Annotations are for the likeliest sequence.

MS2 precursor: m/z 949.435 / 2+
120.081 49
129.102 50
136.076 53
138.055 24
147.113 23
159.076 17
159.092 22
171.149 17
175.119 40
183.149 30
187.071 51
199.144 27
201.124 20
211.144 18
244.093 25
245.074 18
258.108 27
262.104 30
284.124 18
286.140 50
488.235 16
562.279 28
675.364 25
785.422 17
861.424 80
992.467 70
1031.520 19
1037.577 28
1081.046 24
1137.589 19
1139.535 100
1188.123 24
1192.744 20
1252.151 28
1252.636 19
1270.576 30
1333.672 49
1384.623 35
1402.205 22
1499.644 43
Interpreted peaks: 175.119 is y1 | 562.279 is y4 | 675.364 is y5 | 861.424 is y7 | 992.467 is y8 | 1139.535 is y9 | 1270.576 is y10 | 1384.623 is y11 | 1499.644 is y12 | 187.071 is b2 | 286.140 is b3 | 159.076 is a2 | 120.081 is imm F
Suggested sequence: GEVLDNMFMGEIC(cam)NLR
Match probability: 0.99
Share of listed intensity explained: 47% | Bond coverage: 11 of 15 | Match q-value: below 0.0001 | Organism: Dicentrarchus labrax | Order taken from the database: G1-E2, G10-E11, C13-L15

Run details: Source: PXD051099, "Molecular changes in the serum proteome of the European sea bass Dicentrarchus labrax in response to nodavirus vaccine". Origin (species): Dicentrarchus labrax. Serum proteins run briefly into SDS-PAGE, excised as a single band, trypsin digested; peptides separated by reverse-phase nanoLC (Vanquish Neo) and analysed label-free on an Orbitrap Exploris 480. Conditions of this sample: material: blood serum. The proteins had been digested by trypsin. Acquisition was done on Orbitrap Exploris 480.